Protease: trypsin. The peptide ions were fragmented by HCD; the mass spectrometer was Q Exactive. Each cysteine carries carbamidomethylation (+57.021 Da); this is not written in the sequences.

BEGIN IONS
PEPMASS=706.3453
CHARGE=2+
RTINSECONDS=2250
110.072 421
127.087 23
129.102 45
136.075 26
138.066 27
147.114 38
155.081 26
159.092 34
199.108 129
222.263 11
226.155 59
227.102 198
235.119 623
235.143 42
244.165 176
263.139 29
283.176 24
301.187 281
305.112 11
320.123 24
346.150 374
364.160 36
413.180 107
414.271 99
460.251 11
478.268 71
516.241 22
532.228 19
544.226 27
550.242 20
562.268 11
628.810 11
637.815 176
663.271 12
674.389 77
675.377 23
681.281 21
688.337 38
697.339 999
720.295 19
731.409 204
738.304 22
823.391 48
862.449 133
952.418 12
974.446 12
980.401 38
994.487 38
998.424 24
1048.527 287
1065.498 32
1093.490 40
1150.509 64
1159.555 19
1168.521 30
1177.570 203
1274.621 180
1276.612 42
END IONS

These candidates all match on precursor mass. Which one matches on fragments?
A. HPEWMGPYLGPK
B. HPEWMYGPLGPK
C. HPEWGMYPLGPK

A, i.e. HPEWMGPYLGPK. Counting the matched b and y ions gives 18 for A, 16 for B and 16 for C.

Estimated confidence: very strong, 99%
Assigned peaks: immonium H 110.072; int(GP-CO) 127.087; y1-H2O 129.102; immonium Y 136.075; y1 147.114; int(GP) 155.081; immonium W 159.092; int(PE-CO) 199.108; y2-H2O 226.155; int(PE) 227.102; b2 235.119; y2 244.165; y3-H2O 283.176; y3 301.187; b3-H2O 346.150; b3 364.160; int(PEW) 413.180; y4 414.271; b4-H2O 532.228; int(PEWM) 544.226; b4 550.242; y11-H2O^2 628.810; y11^2 637.815; b5-H2O 663.271; y6 674.389; b5 681.281; precursor-H2O^2 697.339; b6-H2O 720.295; y7 731.409; b6 738.304; y8 862.449; b8-H2O 980.401; b8 998.424; y9 1048.527; b9-H2O 1093.490; b10-H2O 1150.509; y10-H2O 1159.555; b10 1168.521; y10 1177.570; y11 1274.621